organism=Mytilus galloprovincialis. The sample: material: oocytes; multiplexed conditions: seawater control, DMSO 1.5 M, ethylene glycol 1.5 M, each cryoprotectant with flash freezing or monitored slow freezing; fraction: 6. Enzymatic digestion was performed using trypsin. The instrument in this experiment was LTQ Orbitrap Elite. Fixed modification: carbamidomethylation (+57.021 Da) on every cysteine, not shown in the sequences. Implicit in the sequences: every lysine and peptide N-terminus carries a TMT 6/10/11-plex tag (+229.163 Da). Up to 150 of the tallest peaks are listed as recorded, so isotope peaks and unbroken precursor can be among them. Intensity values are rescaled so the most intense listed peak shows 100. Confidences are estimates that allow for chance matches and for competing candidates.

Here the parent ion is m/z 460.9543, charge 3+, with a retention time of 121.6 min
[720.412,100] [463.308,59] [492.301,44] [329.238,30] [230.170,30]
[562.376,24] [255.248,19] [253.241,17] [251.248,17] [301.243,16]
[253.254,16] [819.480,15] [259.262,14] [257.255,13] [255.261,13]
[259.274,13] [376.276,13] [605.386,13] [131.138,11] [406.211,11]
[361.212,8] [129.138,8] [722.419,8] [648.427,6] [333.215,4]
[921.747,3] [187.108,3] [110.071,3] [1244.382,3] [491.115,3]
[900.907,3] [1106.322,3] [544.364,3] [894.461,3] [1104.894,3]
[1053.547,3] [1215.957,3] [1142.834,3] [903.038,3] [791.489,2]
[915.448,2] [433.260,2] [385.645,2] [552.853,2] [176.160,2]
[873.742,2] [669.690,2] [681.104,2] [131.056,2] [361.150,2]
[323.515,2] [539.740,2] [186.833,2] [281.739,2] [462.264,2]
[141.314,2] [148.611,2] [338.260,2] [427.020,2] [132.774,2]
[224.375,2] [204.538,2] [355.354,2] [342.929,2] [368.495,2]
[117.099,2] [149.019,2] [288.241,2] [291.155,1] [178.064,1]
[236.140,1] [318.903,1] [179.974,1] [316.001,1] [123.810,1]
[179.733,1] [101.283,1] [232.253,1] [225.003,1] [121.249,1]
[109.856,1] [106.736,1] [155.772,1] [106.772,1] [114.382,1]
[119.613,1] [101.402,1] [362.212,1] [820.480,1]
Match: VYIDVVSK (very high, 99%)
Mass error: -1.4 ppm | Cleavages seen: 7 of 7 | Order taken from the database: none
Assigned peaks:
- 720.41: b4
- 463.31: y2
- 492.30: b2
- 329.24: b1
- 230.17: intact tag
- 562.38: y3
- 301.24: a1
- 819.48: b5
- 376.28: y1
- 605.39: b3
- 131.14: reporter ion
- 129.14: reporter ion
- 187.11: internal VS
- 544.36: y3-H2O
- 791.49: a5
- 820.48: b5+i